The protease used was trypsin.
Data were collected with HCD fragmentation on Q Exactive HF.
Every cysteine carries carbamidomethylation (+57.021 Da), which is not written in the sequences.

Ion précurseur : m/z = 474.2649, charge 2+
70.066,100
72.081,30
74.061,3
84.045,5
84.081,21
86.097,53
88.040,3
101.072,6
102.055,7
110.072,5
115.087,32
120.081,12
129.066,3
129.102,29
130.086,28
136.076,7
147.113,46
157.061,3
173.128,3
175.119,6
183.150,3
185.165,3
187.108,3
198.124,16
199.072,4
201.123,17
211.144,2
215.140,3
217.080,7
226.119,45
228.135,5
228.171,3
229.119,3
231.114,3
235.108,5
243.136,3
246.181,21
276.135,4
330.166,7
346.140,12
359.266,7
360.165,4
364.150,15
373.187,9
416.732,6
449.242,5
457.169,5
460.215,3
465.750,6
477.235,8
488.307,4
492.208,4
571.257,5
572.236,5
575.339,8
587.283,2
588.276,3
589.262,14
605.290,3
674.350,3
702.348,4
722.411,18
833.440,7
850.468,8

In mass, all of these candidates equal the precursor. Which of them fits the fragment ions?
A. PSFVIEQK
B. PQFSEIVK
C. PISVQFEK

Answer: B
Looking at matched b and y ions, we get 2 for A, 12 for B and 3 for C.

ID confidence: 0.99
Labelled peaks: 147.113 y1, 246.181 y2, 359.266 y3, 488.307 y4, 575.339 y5, 722.411 y6, 850.468 y7, 226.119 b2, 373.187 b3, 460.215 b4, 589.262 b5, 702.348 b6, 129.102 y1-H2O, 130.086 y1-NH3, 228.171 y2-H2O, 833.440 y7-NH3, 416.732 y7-H2O²⁺, 571.257 b5-H2O, 572.236 b5-NH3, 198.124 a2, 674.350 a6, 465.750 prec-NH3²⁺, 199.072 SE-H2O internal, 215.140 EI-CO internal, 217.080 SE internal, 235.108 FS internal, 243.136 EI internal, 276.135 QF internal, 330.166 SEI internal, 346.140 FSE-H2O internal, 364.150 FSE internal, 477.235 FSEI internal, 492.208 QFSE internal, 70.066 Imm-P, 72.081 Imm-V, 84.045 Imm-E-H2O, 84.081 Imm-K-NH3, 86.097 Imm-L/I, 101.072 Imm-Q, 102.055 Imm-E, 120.081 Imm-F